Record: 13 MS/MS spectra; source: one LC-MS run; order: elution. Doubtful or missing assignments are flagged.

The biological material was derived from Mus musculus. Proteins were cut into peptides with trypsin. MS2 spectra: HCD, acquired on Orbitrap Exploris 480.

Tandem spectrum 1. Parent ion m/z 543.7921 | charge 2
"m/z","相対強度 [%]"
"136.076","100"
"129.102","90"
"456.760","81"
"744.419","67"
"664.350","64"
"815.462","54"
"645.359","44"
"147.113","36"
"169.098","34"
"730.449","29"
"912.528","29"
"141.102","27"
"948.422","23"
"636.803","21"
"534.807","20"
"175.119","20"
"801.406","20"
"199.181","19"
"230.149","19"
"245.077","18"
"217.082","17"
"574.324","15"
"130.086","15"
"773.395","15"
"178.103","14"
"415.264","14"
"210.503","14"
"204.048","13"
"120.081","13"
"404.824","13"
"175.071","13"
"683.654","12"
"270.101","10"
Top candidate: SSPAVAQGLEK (prob. 99%)
Cleavages seen: 6 of 10
Protein: Beta-galactosidase-1-like protein (Glb1l, Q8VC60)
Residues whose order the peaks leave open: Q7-E10
Peak annotations: 129.102 y1-H2O | 130.086 y1-NH3 | 147.113 y1 | 175.071 b2 | 456.760 y9++ | 574.324 y5 | 645.359 y6 | 744.419 y7 | 815.462 y8 | 912.528 y9

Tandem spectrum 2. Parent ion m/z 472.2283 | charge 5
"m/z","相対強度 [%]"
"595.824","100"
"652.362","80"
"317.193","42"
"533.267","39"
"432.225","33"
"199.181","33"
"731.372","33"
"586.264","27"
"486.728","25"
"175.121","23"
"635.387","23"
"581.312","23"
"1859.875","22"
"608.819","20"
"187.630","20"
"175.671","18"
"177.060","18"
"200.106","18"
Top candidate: SAVGHEYVADVEKHSSQTDAAR (prob. 60%); alternatively none of these (prob. 40%)
Peak annotations: 175.121 y1 | 317.193 y3 | 432.225 y4 | 486.728 y9++ | 533.267 y5

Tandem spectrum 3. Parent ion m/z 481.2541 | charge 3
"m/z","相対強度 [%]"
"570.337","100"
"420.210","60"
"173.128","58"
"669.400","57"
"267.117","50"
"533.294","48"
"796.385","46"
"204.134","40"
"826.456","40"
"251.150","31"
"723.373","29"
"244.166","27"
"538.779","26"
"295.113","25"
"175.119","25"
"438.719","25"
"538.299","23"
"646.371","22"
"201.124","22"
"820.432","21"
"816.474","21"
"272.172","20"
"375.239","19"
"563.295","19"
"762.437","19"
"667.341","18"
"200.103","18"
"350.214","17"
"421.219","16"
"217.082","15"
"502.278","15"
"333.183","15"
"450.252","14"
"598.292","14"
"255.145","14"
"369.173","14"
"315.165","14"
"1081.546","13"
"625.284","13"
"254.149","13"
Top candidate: HLVTSEELISEGK (prob. 99%)
Cleavages seen: 8 of 12
Protein: ADP-sugar pyrophosphatase (Nudt5, Q9JKX6)
Residues whose order the peaks leave open: H1-L2, T4-S5, S10-E11, G12-K13
Peak annotations: 204.134 y2 | 251.150 b2 | 315.165 y3-H2O | 350.214 b3 | 420.210 y4 | 533.294 y5 | 538.299 b5 | 646.371 y6 | 667.341 b6 | 796.385 b7

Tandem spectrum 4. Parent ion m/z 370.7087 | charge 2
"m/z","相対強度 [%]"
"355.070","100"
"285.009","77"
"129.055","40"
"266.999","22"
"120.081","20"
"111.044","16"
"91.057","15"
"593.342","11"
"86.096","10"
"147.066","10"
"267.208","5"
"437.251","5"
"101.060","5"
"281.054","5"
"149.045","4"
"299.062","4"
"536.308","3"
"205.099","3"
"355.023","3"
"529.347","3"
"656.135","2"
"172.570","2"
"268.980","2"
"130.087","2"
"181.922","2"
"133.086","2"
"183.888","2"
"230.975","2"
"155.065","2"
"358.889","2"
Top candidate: FGFGGKK (prob. 90%)
Cleavages seen: 2 of 6
Protein: Probable rRNA-processing protein EBP2 (Ebna1bp2, Q9D903)
Residues whose order the peaks leave open: F3-K7
Peak annotations: 120.081 immonium F | 130.087 y1-NH3 | 205.099 b2 | 536.308 y5 | 593.342 y6

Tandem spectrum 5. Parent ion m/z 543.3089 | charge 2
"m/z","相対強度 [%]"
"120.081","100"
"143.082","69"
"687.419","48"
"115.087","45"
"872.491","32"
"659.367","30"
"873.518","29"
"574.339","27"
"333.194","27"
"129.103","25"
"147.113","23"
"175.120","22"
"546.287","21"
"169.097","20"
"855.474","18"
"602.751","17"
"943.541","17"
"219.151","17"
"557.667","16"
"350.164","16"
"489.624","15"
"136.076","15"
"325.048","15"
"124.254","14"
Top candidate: AAAGQLLQWK (prob. 99%)
Cleavages seen: 6 of 9
Protein: WD repeat- and FYVE domain-containing protein 4 (Wdfy4, E9Q2M9)
Residues whose order the peaks leave open: G4-Q5, L7-Q8
Peak annotations: 115.087 a2 | 129.103 y1-H2O | 143.082 b2 | 147.113 y1 | 333.194 y2 | 574.339 y4 | 687.419 y5 | 855.474 y7-NH3 | 872.491 y7 | 943.541 y8

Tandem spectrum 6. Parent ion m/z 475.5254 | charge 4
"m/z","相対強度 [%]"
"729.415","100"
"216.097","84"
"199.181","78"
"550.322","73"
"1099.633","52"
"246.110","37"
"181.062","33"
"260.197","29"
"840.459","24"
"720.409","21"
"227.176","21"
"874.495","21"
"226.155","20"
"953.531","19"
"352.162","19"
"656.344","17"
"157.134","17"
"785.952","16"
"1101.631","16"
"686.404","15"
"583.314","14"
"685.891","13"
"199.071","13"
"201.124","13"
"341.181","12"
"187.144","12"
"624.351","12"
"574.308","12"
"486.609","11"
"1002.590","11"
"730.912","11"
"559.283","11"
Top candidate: SQLLSGTLPKDELKELK (prob. 99%)
Cleavages seen: 8 of 16
Protein: Dedicator of cytokinesis protein 2 (Dock2, Q8C3J5)
Residues whose order the peaks leave open: S1-Q2, G6-L8, D11-E15, L16-K17
Peak annotations: 199.071 b2-NH3 | 199.181 LL-CO internal | 201.124 LS internal | 216.097 b2 | 226.155 PK internal | 227.176 LL internal | 246.110 SGT internal | 260.197 y2 | 341.181 PKD internal | 486.609 y13+++ | 550.322 y9++ | 685.891 y12++ | 720.409 y13-H2O++ | 729.415 y13++ | 785.952 y14++ | 874.495 y7 | 1002.590 y8 | 1099.633 y9

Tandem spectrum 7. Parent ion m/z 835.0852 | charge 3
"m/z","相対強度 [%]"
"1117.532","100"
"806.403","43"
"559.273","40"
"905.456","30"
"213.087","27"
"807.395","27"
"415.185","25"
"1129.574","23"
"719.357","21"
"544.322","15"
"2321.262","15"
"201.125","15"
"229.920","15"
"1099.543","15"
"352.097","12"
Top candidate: ADLDISGTKVEVSAPDVSIEGSEGK (prob. 90%)
Cleavages seen: 5 of 24
Protein: AHNAK nucleoprotein (Ahnak, E9Q616)
Residues whose order the peaks leave open: A1-D4, I5-E11, V12-A14, P15-D16, V17-S18, I19-K25
Peak annotations: 201.125 IS internal | 213.087 PD internal | 415.185 b4 | 559.273 y11++ | 719.357 y7 | 905.456 y9 | 1099.543 y11-H2O | 1117.532 y11 | 1129.574 b11

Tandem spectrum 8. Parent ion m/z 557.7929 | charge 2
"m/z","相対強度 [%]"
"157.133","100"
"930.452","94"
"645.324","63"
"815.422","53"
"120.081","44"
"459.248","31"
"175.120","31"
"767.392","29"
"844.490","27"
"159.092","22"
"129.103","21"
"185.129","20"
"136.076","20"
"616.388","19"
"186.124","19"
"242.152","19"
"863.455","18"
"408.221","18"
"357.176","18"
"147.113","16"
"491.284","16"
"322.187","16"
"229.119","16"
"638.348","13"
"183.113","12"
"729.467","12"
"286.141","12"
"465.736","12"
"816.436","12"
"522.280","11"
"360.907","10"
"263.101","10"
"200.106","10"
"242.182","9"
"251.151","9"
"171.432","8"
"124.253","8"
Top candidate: ALDGLWHFR (prob. 99%)
Cleavages seen: 8 of 8
Protein: Beta-glucuronidase (Gusb, P12265)
Residues whose order the peaks leave open: none
Peak annotations: 120.081 immonium F | 157.133 a2 | 159.092 immonium W | 175.120 y1 | 185.129 b2 | 229.119 LD internal | 286.141 LDG internal | 322.187 y2 | 357.176 b4 | 408.221 y6++ | 459.248 y3 | 465.736 y7++ | 522.280 y8++ | 645.324 y4 | 815.422 y6 | 930.452 y7

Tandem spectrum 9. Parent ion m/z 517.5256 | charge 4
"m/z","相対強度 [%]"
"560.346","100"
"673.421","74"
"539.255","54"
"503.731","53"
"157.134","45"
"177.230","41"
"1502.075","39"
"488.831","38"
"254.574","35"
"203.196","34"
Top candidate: KEM[Oxidation]SGDVKDAFVAIVQSVK (prob. 60%); alternatively none of these (prob. 40%)
Peak annotations: 503.731 b9++ | 539.255 b10++ | 560.346 y5 | 673.421 y6

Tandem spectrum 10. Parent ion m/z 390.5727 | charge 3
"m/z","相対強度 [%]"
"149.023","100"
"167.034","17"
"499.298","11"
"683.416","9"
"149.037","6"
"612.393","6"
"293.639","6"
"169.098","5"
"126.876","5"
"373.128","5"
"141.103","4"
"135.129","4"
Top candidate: YLLPAILNPR (prob. 90%)
Cleavages seen: 3 of 9
Protein: von Willebrand factor A domain-containing protein 5A (Vwa5a, Q99KC8)
Residues whose order the peaks leave open: Y1-P4, L7-R10
Peak annotations: 499.298 y4 | 612.393 y5 | 683.416 y6

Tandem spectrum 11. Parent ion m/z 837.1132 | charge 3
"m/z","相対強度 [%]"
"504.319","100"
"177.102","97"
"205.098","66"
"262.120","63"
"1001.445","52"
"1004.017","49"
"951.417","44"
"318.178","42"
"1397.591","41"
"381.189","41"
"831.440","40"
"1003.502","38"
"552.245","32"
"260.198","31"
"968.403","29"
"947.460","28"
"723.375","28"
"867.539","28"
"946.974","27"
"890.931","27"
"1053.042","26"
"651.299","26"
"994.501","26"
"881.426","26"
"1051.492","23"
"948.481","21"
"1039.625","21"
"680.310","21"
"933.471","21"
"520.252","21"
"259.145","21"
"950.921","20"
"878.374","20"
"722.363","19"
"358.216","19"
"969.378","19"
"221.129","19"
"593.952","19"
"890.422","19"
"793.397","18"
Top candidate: EGDHLQISKEWFTAHIIPFLK (prob. 90%)
Cleavages seen: 9 of 20
Protein: Palmitoyl-protein thioesterase 1 (Ppt1, O88531)
Residues whose order the peaks leave open: E1-L5, S8-F12, T13-A14, P18-F19, L20-K21
Peak annotations: 260.198 y2 | 358.216 IPF internal | 504.319 y4 | 552.245 b5 | 680.310 b6 | 793.397 b7 | 831.440 p-NH3+++ | 867.539 y7 | 881.426 b15-H2O++ | 890.422 b15++ | 890.931 b15++ M+1 | 946.974 b16++ | 994.501 b17-H2O++ | 1003.502 b17++ | 1039.625 y9

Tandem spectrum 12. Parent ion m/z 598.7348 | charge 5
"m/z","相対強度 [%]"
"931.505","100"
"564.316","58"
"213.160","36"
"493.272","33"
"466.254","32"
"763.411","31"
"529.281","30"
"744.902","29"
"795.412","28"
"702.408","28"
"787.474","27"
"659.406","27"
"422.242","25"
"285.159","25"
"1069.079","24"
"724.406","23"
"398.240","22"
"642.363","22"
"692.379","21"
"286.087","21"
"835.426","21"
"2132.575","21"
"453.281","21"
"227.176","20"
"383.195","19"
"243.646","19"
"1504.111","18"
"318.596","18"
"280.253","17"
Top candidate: LLGNMIVIVLGHHLGKDFTPAAQAAFQK (prob. 90%)
Cleavages seen: 10 of 27
Residues whose order the peaks leave open: G3-N4, V7-T19, P20-A21, F26-K28
Peak annotations: 213.160 IV internal | 227.176 b2 | 285.159 LGN internal | 398.240 b4 | 422.242 y3 | 466.254 y9++ | 493.272 y4 | 529.281 b5 | 564.316 y5 | 642.363 b6 | 692.379 y6 | 724.406 b7-NH3 | 763.411 y7 | 931.505 y9

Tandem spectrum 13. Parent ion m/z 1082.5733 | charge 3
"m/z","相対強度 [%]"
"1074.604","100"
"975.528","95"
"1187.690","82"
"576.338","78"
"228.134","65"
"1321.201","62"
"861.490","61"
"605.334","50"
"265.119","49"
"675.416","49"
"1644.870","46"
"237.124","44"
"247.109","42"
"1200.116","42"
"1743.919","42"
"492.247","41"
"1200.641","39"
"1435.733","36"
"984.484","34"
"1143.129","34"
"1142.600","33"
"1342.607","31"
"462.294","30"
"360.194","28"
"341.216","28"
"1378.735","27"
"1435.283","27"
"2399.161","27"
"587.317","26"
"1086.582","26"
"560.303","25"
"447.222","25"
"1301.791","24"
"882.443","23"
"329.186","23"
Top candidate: YTLNILEDIGGGQKVNDDIIVNWVNTTLK (prob. 99%)
Cleavages seen: 14 of 28
Protein: Plastin-2 (Lcp1, Q61233)
Residues whose order the peaks leave open: Y1-T2, L3-N4, L6-E7, I9-K14, N16-I19, T26-K29
Peak annotations: 228.134 LN internal | 237.124 a2 | 247.109 b2-H2O | 265.119 b2 | 329.186 TLN internal | 360.194 b3-H2O | 462.294 y4 | 492.247 b4 | 576.338 y5 | 587.317 b5-H2O | 605.334 b5 | 675.416 y6 | 861.490 y7 | 975.528 y8 | 1074.604 y9 | 1086.582 b20++ | 1142.600 y21++ | 1187.690 y10 | 1200.116 y22++ | 1321.201 y24++ | 1644.870 y14 | 1743.919 y15